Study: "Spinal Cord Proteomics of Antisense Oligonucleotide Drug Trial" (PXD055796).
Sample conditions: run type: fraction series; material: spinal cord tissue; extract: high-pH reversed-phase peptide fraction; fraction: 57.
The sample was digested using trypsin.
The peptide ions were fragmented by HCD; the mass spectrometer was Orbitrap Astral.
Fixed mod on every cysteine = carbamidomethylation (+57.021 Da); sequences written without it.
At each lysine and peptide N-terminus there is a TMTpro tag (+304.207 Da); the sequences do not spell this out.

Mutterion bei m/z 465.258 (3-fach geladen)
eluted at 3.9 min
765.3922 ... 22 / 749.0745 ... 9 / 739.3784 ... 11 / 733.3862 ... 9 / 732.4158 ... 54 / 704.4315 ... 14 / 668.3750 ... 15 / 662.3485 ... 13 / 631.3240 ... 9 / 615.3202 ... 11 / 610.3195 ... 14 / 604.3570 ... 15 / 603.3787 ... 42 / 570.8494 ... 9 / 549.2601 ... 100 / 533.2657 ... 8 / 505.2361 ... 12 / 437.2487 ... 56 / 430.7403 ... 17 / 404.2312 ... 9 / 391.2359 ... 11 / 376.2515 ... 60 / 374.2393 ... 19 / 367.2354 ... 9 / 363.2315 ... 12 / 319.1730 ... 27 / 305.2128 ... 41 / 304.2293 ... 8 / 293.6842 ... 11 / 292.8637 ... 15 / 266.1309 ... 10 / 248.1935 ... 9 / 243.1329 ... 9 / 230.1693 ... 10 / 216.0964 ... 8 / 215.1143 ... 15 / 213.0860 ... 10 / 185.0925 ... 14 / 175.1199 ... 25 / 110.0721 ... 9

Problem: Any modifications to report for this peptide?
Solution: No.

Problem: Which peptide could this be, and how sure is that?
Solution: ALNEITESGR, 99%

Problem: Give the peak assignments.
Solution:
175.1199  y1
215.1143  y2-NH3
216.0964  y4-NH3^2
243.1329  int EI
266.1309  y5-H2O^2
305.2128  whole tag
319.1730  y3
376.2515  b1
549.2601  y5
603.3787  b3
662.3485  y6
704.4315  a4
732.4158  b4